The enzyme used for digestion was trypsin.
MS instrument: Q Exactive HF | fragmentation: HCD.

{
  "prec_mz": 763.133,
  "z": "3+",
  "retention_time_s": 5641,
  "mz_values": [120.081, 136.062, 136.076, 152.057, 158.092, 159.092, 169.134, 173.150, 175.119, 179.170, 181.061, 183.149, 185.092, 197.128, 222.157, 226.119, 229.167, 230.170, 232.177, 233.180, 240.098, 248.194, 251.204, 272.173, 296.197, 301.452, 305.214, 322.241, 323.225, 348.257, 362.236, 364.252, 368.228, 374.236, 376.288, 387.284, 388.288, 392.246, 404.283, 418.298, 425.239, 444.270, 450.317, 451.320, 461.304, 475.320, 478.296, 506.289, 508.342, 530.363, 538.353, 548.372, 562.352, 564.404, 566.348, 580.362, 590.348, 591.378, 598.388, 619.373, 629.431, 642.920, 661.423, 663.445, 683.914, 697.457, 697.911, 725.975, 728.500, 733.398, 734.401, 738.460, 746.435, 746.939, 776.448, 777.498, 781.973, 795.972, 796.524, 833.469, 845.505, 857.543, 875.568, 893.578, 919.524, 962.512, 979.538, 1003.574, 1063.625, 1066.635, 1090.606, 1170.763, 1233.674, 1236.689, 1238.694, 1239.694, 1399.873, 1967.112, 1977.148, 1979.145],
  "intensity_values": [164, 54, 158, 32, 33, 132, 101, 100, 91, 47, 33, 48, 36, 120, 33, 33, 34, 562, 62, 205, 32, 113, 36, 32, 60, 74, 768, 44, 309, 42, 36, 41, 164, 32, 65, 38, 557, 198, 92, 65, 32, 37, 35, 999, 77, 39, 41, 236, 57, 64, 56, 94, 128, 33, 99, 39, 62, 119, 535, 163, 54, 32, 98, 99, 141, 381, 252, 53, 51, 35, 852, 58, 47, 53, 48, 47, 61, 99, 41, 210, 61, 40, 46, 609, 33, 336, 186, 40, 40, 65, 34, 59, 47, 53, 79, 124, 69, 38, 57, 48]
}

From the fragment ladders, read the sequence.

The neutral mass of the precursor (m/z 763.133, 3+) is 2286.377 Da.

y ladder, starting at 19.018 for water plus a proton, read from the C-terminus:
y1 451.320: +432.302 = K(+304.21)
y2 598.388: +147.068 = F
y3 697.457: +99.069 = V
y4 796.524: +99.067 = V
y5 893.578: +97.054 = P
Gap from the last y ion to MH+: 1393.81 = residues left unassigned

b ions, from the N-terminus, starting at a proton (1.007):
b1 392.246: +391.239 = S with the terminal +304.21
b2 506.289: +114.043 = N
b3 619.373: +113.084 = L/I
b4 734.401: +115.028 = D
b5 833.469: +99.068 = V
b6 962.512: +129.043 = E

From b 962.512, y 893.578 and the neutral mass: 432.30 = K(+304.21)

For the matched peptide, [TMTpro]-SNLDVEK[TMTpro]PVVFK[TMTpro], the calculated mass is 2286.377 Da. Note that the steps do not separate L from I.

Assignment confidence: 0.99
Assignments:
* 451.32 = y(1)
* 598.39 = y(2)
* 697.46 = y(3)
* 796.52 = y(4)
* 893.58 = y(5)
* 663.45 = y(6)²⁺
* 777.50 = y(8)²⁺
* 392.25 = b(1)
* 506.29 = b(2)
* 619.37 = b(3)
* 734.40 = b(4)
* 833.47 = b(5)
* 962.51 = b(6)
* 697.91 = b(7)²⁺
* 746.44 = b(8)²⁺
* 795.97 = b(9)²⁺
* 845.51 = b(10)²⁺
* 364.25 = a(1)
* 478.30 = a(2)
* 591.38 = a(3)
* 169.13 = internal PV-CO
* 197.13 = internal PV
* 296.20 = internal PVV
* 530.36 = internal K[TMTpro]P
* 562.35 = internal EK[TMTpro]
* 629.43 = internal K[TMTpro]PV
* 661.42 = internal VEK[TMTpro]
* 728.50 = internal K[TMTpro]PVV
* 776.45 = internal DVEK[TMTpro]
* 120.08 = imm(F)
* 305.21 = cleaved tag
* 746.94 = b(8)²⁺ 13C